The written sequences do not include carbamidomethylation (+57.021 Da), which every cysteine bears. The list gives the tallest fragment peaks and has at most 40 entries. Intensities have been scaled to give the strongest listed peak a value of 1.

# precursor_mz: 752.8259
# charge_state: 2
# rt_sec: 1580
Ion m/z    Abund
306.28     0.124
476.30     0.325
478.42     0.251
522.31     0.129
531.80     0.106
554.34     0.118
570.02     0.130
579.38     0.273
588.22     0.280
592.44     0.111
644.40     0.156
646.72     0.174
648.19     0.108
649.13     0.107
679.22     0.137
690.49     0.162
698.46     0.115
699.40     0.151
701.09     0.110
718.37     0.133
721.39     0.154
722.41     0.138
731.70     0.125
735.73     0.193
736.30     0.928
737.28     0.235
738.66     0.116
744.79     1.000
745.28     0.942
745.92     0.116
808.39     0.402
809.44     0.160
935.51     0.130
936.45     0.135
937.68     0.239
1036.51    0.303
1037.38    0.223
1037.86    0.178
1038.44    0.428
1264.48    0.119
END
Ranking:
#1 MAEHTQSEDVAMR: good, 90%
Modified residues: none | Precursor mass error: -4.9 ppm | Explained intensity: 25% | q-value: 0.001 | Precursor neutral mass: 1503.637 Da
Peak annotations: y2+ = 306.28, y4+ = 476.30, b5+ = 570.02, b6+ = 698.46, precursor-NH3++ = 744.79, y8+ = 935.51, y9+ = 1036.51, y9+ iso1 = 1037.38

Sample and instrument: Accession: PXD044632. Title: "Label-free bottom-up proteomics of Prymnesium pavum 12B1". The specimen is from Prymnesium parvum. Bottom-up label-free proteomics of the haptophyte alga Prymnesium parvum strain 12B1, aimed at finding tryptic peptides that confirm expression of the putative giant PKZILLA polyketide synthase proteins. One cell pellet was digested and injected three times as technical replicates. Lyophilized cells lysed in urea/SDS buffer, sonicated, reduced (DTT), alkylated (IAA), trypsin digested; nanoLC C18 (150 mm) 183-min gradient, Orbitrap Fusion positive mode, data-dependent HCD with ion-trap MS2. Recorded for this sample: strain: 12B1; material: lyophilized cell pellet; extract: tryptic peptides (urea/SDS lysate). Proteolysis: trypsin. Mass spectrometer: Orbitrap Fusion. Fragmentation method: CID. Fragment tolerance: 0.5 m/z.